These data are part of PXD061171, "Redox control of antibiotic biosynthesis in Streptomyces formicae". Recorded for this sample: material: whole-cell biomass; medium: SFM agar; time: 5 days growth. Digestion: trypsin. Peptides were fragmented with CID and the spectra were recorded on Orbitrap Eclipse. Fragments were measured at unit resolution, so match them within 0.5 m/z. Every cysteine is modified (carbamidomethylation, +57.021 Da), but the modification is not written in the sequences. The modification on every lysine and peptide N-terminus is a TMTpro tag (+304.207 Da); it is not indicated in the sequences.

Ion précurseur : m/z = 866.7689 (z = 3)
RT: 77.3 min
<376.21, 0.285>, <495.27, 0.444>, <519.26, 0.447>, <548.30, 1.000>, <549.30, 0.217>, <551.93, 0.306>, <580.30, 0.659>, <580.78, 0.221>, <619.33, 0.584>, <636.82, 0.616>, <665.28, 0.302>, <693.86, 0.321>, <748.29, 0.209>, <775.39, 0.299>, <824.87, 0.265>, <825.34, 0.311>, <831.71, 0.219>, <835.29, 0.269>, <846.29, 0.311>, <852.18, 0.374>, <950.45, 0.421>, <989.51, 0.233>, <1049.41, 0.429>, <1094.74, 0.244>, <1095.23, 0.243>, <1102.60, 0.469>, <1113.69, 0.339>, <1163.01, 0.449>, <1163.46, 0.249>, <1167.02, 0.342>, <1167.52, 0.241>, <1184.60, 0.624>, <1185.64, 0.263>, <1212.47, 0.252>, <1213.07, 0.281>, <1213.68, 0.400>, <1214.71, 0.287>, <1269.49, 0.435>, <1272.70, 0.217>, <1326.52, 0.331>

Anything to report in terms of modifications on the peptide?
Modifications to report: none.

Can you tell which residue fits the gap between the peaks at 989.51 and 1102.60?
Gap: 113.09 | Match: leucine or isoleucine (L/I) | Residue mass: 113.08

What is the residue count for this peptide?
Length: 23 residues.

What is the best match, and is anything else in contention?
APAGPGYAIGLGGYVDSEANCVR, very high

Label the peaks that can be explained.
376.21 → b1
548.30 → y4
549.30 → y4 13C
619.33 → y5
636.82 → b11^2+
665.28 → b12^2+
693.86 → b13^2+
748.29 → y6
775.39 → b14^2+
825.34 → b15^2+
835.29 → y7
950.45 → y8
989.51 → b8
1049.41 → y9
1102.60 → b9
1163.01 → b21^2+
1212.47 → y10
1213.07 → b22^2+
1269.49 → y11
1272.70 → b11
1326.52 → y12

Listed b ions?
b1, b8, b9, b11, b12, b13, b14, b15, b21 and b22.

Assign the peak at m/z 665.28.
The m/z 665.28 peak is b12^2+, meaning the first 12 residues (APAGPGYAIGLG), charge 2+.

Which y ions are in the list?
y4, y5, y6, y7, y8, y9, y10, y11 and y12.